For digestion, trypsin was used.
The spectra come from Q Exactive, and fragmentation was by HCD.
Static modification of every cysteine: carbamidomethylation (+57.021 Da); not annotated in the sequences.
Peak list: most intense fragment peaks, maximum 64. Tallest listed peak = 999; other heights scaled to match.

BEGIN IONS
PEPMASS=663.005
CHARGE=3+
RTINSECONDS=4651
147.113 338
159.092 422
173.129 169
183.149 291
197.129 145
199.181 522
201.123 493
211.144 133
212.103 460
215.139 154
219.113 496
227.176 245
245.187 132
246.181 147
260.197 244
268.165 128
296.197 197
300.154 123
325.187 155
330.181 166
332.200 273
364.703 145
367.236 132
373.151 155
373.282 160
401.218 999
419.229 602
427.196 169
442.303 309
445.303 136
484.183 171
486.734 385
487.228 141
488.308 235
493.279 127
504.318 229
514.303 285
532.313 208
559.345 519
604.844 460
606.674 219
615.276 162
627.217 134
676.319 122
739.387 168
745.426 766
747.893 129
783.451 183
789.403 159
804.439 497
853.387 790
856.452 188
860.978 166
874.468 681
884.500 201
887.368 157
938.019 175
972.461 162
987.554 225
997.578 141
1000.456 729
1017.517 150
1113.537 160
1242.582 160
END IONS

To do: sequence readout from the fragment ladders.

Precursor record: m/z 663.005 | charge 3+ | neutral mass 1985.993 Da.

From the C-terminus, the y series, with water plus one proton (19.018) as its origin:
y1 147.113: +128.095 = K
y2 260.197: +113.084 = L/I
y3 373.282: +113.085 = L/I
y4 488.308: +115.026 = D
y5 559.345: +71.037 = A
y6 745.426: +186.081 = W
y7 874.468: +129.042 = E
y8 987.554: +113.086 = L/I
Last y ion to MH+: 999.45 = a gap, left open

Reading the b ions from the N-terminus, with a proton (1.007) as the start:
b2 227.176: +226.169 = a mass that would fit L/I + L/I
b4 493.279: +266.103 = a gap (could be E + H, in either order)
b 853.387: +360.108 = a gap, left open
b 1000.456: +147.069 = F
b 1113.537: +113.081 = L/I
b 1242.582: +129.045 = E

Reading, N- to C-terminus: [gap 226.169][gap 266.103][gap 360.108]FLEWADLLK (unresolved stretches are given as masses). L = Leu or Ile.

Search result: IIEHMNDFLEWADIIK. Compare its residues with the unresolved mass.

226.169 Da is II, whose residues add up to 226.168.
266.103 Da is EH, whose residues add up to 266.102.
360.108 Da is MND, whose residues add up to 360.110.
The whole peptide comes to 1985.992 Da, against 1985.993 measured.

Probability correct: 0.99
Peak labels: 147.113 y1 | 159.092 Imm-W | 199.181 a2 | 227.176 b2 | 260.197 y2 | 300.154 internal ADI | 364.703 y6-NH3++ | 373.151 internal WAD | 373.282 y3 | 427.196 b7++ | 488.308 y4 | 493.279 b4 | 559.345 y5 | 745.426 y6 | 853.387 b7 | 856.452 y7-H2O | 874.468 y7 | 972.461 a8 | 987.554 y8 | 1000.456 b8 | 1113.537 b9 | 1242.582 b10
Further peaks fit a co-eluting peptide: LGPILQVLHEVLNCNIR/3 at m/z 663.37, with 268.165 b3 | 676.319 y5 | 789.403 y6 | 1017.517 y8